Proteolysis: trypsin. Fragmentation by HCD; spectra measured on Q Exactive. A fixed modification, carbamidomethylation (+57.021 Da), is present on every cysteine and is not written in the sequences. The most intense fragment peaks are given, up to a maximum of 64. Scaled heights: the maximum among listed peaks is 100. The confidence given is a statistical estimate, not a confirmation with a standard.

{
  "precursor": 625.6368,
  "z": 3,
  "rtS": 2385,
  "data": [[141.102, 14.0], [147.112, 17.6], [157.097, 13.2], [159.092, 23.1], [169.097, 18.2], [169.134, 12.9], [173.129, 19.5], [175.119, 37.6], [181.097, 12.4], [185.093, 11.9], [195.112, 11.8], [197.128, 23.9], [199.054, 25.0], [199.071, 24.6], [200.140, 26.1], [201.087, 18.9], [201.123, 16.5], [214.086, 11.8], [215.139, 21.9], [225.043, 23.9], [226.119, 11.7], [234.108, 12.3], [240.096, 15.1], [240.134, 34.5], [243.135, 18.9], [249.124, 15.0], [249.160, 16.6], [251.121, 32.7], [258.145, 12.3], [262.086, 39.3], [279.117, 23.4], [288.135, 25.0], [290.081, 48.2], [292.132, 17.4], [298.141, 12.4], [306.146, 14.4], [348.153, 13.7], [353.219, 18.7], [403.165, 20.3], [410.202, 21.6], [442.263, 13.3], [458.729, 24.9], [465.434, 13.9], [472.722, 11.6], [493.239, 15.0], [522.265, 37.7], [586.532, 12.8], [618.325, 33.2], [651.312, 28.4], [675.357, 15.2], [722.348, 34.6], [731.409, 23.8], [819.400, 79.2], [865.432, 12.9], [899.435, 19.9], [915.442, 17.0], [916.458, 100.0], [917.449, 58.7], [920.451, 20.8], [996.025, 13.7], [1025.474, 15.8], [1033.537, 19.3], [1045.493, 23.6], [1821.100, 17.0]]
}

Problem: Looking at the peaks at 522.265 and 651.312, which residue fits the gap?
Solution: With a residue mass of 129.043, glutamate (E) matches the gap of 129.047.

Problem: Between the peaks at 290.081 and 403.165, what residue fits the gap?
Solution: The difference is 113.084, which corresponds to leucine or isoleucine (L/I), residue mass 113.084.

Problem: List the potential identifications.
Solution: CELEGLKEPPAEFAER (near certain)

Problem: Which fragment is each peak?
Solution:
916.46: y8
819.40: y7
290.08: b2
262.09: a2
522.27: y4
175.12: y1
722.35: y6
651.31: y5
458.73: y8++
1045.49: y9
410.20: y7++
403.17: b3
899.44: y8-NH3
348.15: internal AEF
298.14: internal PAE

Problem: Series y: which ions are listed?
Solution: y1, y4, y5, y6, y7, y8 and y9.

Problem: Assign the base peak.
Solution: At m/z 916.458: y8, corresponding to the last 8 residues (PPAEFAER), charge 1+.

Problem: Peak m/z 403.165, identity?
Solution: m/z 403.165 represents b3, namely the first 3 residues (CEL), charge 1+.

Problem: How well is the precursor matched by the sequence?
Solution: Calculation gives m/z 625.6366, hence an error of +0.3 ppm.